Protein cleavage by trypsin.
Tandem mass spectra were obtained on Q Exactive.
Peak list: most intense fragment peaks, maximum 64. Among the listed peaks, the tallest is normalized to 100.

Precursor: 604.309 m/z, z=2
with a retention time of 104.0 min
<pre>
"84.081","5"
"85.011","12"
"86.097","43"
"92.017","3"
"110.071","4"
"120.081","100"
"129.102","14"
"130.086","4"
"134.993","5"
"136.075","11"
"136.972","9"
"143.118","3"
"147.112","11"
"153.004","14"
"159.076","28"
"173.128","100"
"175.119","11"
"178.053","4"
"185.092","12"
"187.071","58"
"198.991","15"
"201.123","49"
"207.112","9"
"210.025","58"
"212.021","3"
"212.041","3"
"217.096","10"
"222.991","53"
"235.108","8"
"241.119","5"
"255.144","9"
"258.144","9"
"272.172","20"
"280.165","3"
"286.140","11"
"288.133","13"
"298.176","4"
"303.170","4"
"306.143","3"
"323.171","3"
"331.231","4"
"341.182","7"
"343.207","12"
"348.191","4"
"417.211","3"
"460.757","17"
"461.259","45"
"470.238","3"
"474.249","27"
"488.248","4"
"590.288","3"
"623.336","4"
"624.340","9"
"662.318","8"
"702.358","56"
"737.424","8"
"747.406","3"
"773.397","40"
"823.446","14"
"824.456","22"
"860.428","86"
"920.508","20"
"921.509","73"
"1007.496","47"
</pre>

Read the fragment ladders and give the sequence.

Precursor (2+) at m/z 604.309: neutral mass 1206.603 Da.

With water plus a proton (19.018) as the starting point, the y ladder from the C-terminus reads:
y1 175.119: +156.101 = R
y2 272.172: +97.053 = P
y3 343.207: +71.035 = A
y4 474.249: +131.042 = M
y6 702.358: +228.109 = maybe D + L/I, or E + V, or M + P; order not shown
y7 773.397: +71.039 = A
y8 860.428: +87.031 = S
y9 1007.496: +147.068 = F
The last y ion falls 200.11 short of MH+, which corresponds to maybe L/I + S, or T + V; order not shown

Reading from the N-terminal end, the b series starts at a proton (1.007):
b2 201.123: +200.116 = maybe L/I + S, or T + V; order not shown
b3 348.191: +147.068 = F

Together the steps give {200.116}FSA{228.109}MAPR, with each open stretch written as its mass.

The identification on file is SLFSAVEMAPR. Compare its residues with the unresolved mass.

SL weighs 200.116, for the gap of 200.116.
VE weighs 228.111, for the gap of 228.109.
Total: 1206.607 Da calculated, 1206.603 Da from the precursor.

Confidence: 99%
Interpreted peaks:
86.097,immonium L/I
120.081,immonium F
159.076,internal SA
173.128,a_2
175.119,y_1
201.123,b_2
207.112,internal FS-CO
217.096,internal FS-H2O
235.108,internal FS
255.144,y_2-NH3
258.144,internal SAV
272.172,y_2
288.133,internal FSA-H2O
306.143,internal FSA
343.207,y_3
348.191,b_3
417.211,b_4-H2O
474.249,y_4
488.248,b_5-H2O
702.358,y_6
773.397,y_7
860.428,y_8
1007.496,y_9
Probable co-eluting peptide: DAVPSIYEALK [z=2] - y_1 147.112, b_2 187.071, b_3 286.140, y_3 331.231, y_5 623.336, y_8 920.508